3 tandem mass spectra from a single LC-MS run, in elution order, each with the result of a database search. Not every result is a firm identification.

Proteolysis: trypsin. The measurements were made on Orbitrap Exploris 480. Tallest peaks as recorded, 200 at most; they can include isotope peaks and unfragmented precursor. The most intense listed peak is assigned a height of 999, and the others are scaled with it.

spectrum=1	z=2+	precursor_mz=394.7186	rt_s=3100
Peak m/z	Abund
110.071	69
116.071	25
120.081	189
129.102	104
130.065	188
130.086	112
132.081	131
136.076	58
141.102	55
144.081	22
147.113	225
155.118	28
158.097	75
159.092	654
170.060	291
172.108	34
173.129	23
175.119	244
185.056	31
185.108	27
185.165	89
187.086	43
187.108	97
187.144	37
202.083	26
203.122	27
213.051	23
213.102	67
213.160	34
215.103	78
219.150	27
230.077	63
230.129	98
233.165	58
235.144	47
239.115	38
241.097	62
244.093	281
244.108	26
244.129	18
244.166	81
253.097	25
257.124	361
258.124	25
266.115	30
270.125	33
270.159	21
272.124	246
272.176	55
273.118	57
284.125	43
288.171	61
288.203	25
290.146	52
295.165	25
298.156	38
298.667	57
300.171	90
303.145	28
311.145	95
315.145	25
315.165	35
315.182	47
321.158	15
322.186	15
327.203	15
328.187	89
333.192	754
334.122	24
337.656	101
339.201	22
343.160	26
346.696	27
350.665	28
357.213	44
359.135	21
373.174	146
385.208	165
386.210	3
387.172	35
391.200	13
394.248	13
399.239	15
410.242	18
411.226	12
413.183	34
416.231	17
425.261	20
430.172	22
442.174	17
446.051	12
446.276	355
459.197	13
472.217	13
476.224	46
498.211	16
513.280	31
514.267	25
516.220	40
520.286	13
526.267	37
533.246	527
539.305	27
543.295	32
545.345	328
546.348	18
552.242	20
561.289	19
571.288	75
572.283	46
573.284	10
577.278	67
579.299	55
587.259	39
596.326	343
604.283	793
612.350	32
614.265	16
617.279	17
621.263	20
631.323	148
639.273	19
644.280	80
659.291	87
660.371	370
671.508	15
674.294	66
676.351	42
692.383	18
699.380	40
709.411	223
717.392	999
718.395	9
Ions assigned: 147.113 -> y(1); 333.192 -> y(2); 446.276 -> y(3); 545.345 -> y(4); 660.371 -> y(5); 717.392 -> y(6); 244.093 -> b(3); 343.160 -> b(4); 129.102 -> y(1)-H2O; 130.086 -> y(1)-NH3; 315.182 -> y(2)-H2O; 699.380 -> y(6)-H2O; 315.165 -> a(4); 272.124 -> internal GDV; 328.187 -> internal DVL; 385.208 -> internal GDVL; 399.239 -> internal VLW; 514.267 -> internal DVLW; 159.092 -> imm. W; 386.210 -> internal GDVL isotope; 546.348 -> y(4) isotope; 718.395 -> y(6) isotope
First choice: AGDVLWK
How sure: 95%
Monoisotopic mass: 787.4228 Da; Share of listed intensity explained: 40%; Observed mass: 787.423 Da; Stretches of unproven order: none

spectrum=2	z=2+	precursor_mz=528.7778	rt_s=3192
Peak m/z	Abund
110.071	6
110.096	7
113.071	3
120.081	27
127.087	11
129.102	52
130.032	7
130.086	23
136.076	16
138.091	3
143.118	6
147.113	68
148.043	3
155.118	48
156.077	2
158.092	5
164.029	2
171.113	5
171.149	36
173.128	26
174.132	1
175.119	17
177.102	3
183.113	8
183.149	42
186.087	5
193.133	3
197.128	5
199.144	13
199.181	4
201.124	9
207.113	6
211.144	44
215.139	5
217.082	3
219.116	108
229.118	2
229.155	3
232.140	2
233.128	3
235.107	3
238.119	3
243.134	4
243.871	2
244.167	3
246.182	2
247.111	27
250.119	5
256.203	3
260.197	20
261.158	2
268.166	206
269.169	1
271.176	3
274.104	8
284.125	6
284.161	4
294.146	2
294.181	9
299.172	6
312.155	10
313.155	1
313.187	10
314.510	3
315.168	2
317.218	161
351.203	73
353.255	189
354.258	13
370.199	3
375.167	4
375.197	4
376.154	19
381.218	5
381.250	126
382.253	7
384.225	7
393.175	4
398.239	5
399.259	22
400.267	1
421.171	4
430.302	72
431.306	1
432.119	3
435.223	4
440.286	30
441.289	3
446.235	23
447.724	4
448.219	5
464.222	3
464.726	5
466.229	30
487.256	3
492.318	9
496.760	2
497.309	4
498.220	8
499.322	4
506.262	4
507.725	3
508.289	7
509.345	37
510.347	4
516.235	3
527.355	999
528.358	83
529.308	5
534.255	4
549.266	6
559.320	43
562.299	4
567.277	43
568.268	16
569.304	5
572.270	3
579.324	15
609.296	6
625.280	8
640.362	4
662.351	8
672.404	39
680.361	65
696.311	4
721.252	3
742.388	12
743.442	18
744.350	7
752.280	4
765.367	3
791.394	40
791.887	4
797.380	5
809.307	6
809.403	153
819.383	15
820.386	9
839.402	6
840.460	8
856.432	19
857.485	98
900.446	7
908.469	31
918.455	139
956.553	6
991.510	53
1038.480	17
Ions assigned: 175.119 -> y(1); 232.140 -> y(2); 508.289 -> y(4); 579.324 -> y(5); 742.388 -> y(6); 856.432 -> y(7); 201.124 -> b(2); 315.168 -> b(3); 549.266 -> b(5); 158.092 -> y(1)-NH3; 562.299 -> y(5)-NH3; 839.402 -> y(7)-NH3; 183.113 -> b(2)-H2O; 173.128 -> a(2); 136.076 -> imm. Y; 174.132 -> a(2) isotope
First choice: SLNYAYIGR
How sure: 75%
Observed mass: 1055.541 Da
Likely also present: VVNALIAAER/2 at m/z 528.31, with 199.144 -> b(2); 313.187 -> b(3); 375.197 -> y(3); 384.225 -> b(4); 446.235 -> y(4); 497.309 -> b(5); 559.320 -> y(5); 672.404 -> y(6); 743.442 -> y(7); 857.485 -> y(8); 956.553 -> y(9)

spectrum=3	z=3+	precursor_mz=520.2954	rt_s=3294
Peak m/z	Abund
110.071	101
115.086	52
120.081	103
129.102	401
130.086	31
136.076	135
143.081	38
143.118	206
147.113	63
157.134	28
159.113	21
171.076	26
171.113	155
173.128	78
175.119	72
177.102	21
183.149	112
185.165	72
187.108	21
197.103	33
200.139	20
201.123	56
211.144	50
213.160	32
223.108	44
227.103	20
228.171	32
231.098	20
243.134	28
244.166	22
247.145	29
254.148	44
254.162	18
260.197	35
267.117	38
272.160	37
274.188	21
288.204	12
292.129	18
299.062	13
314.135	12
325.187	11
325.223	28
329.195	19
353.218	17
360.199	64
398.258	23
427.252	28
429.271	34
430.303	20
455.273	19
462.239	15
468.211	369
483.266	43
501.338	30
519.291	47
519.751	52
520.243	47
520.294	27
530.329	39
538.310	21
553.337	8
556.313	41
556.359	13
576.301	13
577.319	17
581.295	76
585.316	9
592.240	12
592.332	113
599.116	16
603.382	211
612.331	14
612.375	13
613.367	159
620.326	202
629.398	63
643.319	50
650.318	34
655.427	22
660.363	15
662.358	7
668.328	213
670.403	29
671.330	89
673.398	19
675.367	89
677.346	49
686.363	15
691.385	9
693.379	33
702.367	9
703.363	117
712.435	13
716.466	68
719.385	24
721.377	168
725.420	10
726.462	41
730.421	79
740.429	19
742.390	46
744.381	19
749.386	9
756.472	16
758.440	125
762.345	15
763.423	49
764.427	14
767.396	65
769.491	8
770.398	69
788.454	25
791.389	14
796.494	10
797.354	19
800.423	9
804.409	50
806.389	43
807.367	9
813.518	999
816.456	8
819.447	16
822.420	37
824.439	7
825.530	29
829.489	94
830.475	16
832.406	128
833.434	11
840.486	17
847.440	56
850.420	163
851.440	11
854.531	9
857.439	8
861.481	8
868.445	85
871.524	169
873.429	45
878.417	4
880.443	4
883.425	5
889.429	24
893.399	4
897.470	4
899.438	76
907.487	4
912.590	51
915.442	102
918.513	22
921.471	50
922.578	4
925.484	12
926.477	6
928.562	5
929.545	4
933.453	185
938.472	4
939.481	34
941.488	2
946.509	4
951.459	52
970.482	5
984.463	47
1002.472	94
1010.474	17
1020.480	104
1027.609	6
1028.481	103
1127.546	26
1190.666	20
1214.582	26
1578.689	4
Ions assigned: 175.119 -> y(1); 274.188 -> y(2); 613.367 -> y(5); 712.435 -> y(6); 455.273 -> b(5); 719.385 -> b(7); 360.199 -> b(7)²⁺; 847.440 -> b(8); 946.509 -> b(9); 693.379 -> y(13)-NH3²⁺; 538.310 -> b(6)-H2O; 691.385 -> a(7); 819.447 -> a(8); 918.513 -> a(9); 520.294 -> p³⁺; 136.076 -> imm. Y
First choice: RIGGATYQVPIEVR
How sure: 65%
Observed mass: 1557.864 Da
Likely also present: KVPITTLLR/2 at m/z 520.85, with 228.171 -> b(2); 288.204 -> y(2); 325.223 -> b(3); 603.382 -> y(5); 716.466 -> y(6); 813.518 -> y(7); 912.590 -> y(8)